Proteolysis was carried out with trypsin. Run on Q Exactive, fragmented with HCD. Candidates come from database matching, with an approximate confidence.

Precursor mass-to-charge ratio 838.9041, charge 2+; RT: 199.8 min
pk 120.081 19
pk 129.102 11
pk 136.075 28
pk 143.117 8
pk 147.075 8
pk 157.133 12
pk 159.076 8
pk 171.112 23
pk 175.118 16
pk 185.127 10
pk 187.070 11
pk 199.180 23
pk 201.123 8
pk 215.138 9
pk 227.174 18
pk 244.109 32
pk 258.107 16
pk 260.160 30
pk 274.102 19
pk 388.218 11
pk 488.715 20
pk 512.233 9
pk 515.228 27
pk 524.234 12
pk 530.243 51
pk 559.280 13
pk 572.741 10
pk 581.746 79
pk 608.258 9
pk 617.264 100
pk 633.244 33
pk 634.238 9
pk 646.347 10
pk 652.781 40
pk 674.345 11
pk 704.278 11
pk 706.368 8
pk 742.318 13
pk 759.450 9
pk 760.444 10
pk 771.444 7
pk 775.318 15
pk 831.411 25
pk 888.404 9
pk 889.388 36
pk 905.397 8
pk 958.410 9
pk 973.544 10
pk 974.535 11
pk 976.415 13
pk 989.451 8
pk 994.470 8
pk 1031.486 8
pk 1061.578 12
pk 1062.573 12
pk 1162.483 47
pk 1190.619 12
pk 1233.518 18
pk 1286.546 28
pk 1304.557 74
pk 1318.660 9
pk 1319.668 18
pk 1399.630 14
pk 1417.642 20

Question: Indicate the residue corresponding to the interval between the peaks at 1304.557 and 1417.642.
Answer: Observed 113.085, residue mass 113.084, matched to leucine or isoleucine (L/I).

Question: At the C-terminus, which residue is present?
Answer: Residue: alanine (A).

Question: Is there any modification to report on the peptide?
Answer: Negative.

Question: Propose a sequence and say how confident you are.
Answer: TPTTEPDFSADAALIGA, probability 0.95

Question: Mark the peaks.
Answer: {"120.081": "Imm-F", "147.075": "y2", "171.112": "a2", "258.107": "ADA internal", "260.160": "y3", "274.102": "SAD internal", "512.233": "b5-H2O", "530.243": "b5", "633.244": "PDFSAD internal", "742.318": "b7", "889.388": "b8", "958.410": "b9-H2O", "976.415": "b9", "1162.483": "b11", "1233.518": "b12", "1286.546": "b13-H2O", "1304.557": "b13", "1399.630": "b14-H2O", "1417.642": "b14"}